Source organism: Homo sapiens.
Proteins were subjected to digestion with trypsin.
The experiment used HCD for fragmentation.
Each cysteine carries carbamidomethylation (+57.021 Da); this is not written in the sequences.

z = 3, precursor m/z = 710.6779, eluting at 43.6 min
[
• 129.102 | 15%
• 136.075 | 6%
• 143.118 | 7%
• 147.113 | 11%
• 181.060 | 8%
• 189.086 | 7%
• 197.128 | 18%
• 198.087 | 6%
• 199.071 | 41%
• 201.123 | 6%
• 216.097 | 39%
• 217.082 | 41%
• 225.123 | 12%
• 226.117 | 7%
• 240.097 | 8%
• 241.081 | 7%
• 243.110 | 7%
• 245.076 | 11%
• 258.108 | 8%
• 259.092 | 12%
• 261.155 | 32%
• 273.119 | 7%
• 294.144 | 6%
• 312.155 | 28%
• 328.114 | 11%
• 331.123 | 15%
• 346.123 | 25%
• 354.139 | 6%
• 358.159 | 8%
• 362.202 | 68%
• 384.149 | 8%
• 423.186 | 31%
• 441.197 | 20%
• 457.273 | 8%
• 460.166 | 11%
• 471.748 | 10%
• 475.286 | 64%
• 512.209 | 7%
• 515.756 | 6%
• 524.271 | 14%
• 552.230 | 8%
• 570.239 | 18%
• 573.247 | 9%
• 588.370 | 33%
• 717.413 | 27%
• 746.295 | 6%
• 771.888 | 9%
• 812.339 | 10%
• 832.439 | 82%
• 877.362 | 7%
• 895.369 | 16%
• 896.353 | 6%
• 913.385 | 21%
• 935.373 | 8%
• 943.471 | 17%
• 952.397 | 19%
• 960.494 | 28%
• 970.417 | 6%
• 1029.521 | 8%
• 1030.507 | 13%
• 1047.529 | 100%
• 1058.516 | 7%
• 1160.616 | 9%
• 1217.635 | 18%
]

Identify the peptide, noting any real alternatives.
[-17.0265]-QLSEEQNTGISQDEILTNK, 0.99

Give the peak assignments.
y9 1047.529 | y7 832.439 | y3 362.202 | y4 475.286 | internal SE-H2O 199.071 | internal SE 217.082 | internal NT 216.097 | y5 588.370 | y2 261.155 | b4-H2O 423.186 | b3 312.155 | y8 960.494 | y6 717.413 | internal SEE 346.123 | b8 913.385 | b4 441.197 | b9-H2O 952.397 | b5 570.239 | a2 197.128 | y11 1217.635 | y8-NH3 943.471 | b8-H2O 895.369 | y1-H2O 129.102 | internal SQD 331.123 | y9²⁺ 524.271 | y9-NH3 1030.507 | internal EE 259.092 | b2 225.123 | internal DE 245.076 | y1 147.113 | internal SEE-H2O 328.114 | internal SQDE 460.166 | b7 812.339 | y8-H2O²⁺ 471.748 | y14-H2O²⁺ 771.888 | y10 1160.616 | internal EQ-H2O 240.097 | internal DEI 358.159 | y9-H2O 1029.521 | y4-H2O 457.273 | b5-H2O 552.230 | internal EQ 258.108 | internal EE-H2O 241.081 | internal NTG 273.119 | internal SE-CO 189.086 | internal QN 243.110 | internal NT-H2O 198.087 | b3-H2O 294.144 | b8-NH3 896.353 | internal LS 201.123 | b9 970.417 | y9-NH3²⁺ 515.756

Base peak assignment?
The identity of the m/z 1047.529 peak is y9: the last 9 residues (SQDEILTNK), charge 1+.

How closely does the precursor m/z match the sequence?
That is an error of -0.3 ppm, since the calculated m/z is 710.6781.

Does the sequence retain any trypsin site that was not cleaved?
No site was missed.

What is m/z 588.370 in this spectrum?
The peak at m/z 588.370 belongs to y5, i.e. the last 5 residues (ILTNK), charge 1+.